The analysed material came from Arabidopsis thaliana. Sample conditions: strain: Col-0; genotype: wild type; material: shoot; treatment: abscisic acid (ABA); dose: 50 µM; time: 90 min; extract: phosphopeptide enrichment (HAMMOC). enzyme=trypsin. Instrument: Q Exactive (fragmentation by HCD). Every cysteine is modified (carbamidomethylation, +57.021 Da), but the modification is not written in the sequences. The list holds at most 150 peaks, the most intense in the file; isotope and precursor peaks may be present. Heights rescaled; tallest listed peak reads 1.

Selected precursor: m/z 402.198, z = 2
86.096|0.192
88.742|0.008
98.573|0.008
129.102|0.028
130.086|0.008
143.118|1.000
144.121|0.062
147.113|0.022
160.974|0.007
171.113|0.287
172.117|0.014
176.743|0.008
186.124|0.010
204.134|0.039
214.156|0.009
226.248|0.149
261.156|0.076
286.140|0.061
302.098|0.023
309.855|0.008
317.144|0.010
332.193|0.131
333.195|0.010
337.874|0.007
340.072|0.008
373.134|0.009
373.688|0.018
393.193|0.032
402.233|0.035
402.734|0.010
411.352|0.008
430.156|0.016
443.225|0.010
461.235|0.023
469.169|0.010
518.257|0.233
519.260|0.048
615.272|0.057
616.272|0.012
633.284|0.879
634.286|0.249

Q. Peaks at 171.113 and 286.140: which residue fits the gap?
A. Gap: 115.027 | Match: aspartate (D) | Residue mass: 115.027

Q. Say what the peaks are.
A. [(147.113, "y1 +K"), (204.134, "y2 +G"), (261.156, "y3 +G"), (332.193, "y4 +A"), (461.235, "y5 +E"), (518.257, "y6 +G"), (633.284, "y7 +D"), (317.144, "y7^2"), (373.688, "y8^2 +L"), (171.113, "b2 +GL"), (286.140, "b3 +D"), (129.102, "y1-H2O"), (130.086, "y1-NH3"), (186.124, "y2-H2O"), (443.225, "y5-H2O"), (615.272, "y7-H2O"), (143.118, "a2"), (393.193, "p-H2O^2"), (302.098, "int DGE"), (373.134, "int DGEA"), (86.096, "L/I immonium"), (144.121, "a2 13C"), (172.117, "b2 13C"), (333.195, "y4 13C"), (519.260, "y6 13C"), (616.272, "y7-H2O 13C"), (634.286, "y7 13C")]

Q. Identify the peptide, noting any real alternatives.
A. GLDGEAGGK
P(correct): 0.99

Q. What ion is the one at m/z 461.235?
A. Assignment for m/z 461.235: y5, i.e. the last 5 residues (EAGGK), charge 1+.

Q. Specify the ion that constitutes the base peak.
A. The peak at m/z 143.118 is the ion a2, which here means the first 2 residues (GL), charge 1+, minus CO.

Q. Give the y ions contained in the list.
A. y1, y2, y3, y4, y5, y6, y7 and y8.

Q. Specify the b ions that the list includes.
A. b2 and b3.